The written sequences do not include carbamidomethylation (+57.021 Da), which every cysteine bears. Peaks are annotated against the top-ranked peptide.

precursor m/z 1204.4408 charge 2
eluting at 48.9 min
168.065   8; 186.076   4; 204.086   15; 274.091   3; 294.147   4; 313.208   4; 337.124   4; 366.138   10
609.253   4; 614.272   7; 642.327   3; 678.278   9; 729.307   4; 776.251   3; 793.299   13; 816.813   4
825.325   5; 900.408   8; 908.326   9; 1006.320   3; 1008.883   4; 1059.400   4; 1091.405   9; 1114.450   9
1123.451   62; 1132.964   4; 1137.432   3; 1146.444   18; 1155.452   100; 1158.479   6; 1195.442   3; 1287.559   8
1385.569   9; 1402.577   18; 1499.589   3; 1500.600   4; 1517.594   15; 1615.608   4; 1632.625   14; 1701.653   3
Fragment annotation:
ion	m/z
y2	294.15
y5	609.25
y6	776.25
y8	1006.32
b2	313.21
b5	642.33
b7	900.41
b9	1158.48
b10	1287.56
b11	1402.58
b12	1517.59
b13	1632.63
b13 2+	816.81
y6-H3PO4	678.28
y7-H3PO4	793.30
y8-H3PO4	908.33
b12-H2O	1499.59
b13-NH3	1615.61
b14-H3PO4	1701.65
b17-H3PO4 2+	1008.88
p-H3PO4 2+	1155.45
p-H2O 2+	1195.44
b12-H2O M+1	1500.60
Candidate peptides:
- RRAEEEEEEEDDDS[+79.9663]GEEM[+15.9949]K (very strong)
Mods: phosphorylation on S14 and oxidation on M18
Molecular formula: C88H139N26O49PS
Theoretical neutral mass: 2406.8643 Da
Bond coverage: 10 of 18
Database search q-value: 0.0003
Precursor neutral mass: 2406.867 Da
Stretches of unproven order: A3-E5, G15-E17, M18-K19

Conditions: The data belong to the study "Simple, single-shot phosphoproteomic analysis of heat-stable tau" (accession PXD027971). The study covers Macaca mulatta and Rattus norvegicus. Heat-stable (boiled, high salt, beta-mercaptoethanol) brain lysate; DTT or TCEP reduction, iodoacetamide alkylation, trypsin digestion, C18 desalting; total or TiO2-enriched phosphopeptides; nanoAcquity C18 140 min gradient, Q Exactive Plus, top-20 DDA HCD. Digestion protease: trypsin.